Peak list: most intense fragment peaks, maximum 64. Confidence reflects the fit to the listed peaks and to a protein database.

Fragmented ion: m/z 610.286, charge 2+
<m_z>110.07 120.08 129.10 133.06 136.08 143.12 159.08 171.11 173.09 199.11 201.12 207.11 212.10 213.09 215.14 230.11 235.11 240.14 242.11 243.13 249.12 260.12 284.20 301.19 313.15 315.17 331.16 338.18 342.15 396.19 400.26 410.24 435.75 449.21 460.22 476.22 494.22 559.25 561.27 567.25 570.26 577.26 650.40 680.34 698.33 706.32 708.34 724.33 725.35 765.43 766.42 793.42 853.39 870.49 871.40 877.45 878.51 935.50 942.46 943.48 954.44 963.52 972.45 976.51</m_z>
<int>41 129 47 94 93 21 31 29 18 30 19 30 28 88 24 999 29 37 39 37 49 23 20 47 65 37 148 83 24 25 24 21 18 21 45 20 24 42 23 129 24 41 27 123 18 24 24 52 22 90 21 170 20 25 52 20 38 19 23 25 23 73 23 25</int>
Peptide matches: {"TGTAYTFFTPN": "99%"}
Calculated monoisotopic mass: 1218.5557 Da; Explained intensity: 60%; From protein: Probable ATP-dependent RNA helicase DDX5 (DDX5, P17844); Position in protein: 438-448; Taxon: Homo sapiens; Cleavage: one end was not made by the enzyme
Annotation:
120.08 Imm-F
133.06 y1
136.08 Imm-Y
159.08 b2
171.11 internal TP-28
173.09 internal TA
199.11 internal TP
207.11 internal AY-28
212.10 y2-18
213.09 y2-17
230.11 y2
235.11 internal AY
242.11 b3-18
249.12 internal TF
260.12 b3
313.15 b4-18
331.16 b4
396.19 internal TFF
460.22 y4-18
476.22 b5-18
494.22 b5
559.25 internal YTFF
577.26 b6-18
708.34 y6-18
724.33 b7-18
871.40 b8-18
972.45 b9-18

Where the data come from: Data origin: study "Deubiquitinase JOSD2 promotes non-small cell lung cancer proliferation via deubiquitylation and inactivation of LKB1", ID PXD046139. Species sampled: Homo sapiens. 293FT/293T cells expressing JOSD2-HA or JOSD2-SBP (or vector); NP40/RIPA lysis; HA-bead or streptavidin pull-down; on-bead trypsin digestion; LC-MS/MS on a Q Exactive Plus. Sample conditions: material: cell lysate affinity pull-down. Cleavage enzyme: trypsin. The peptide ions were fragmented by HCD; the mass spectrometer was Q Exactive Plus.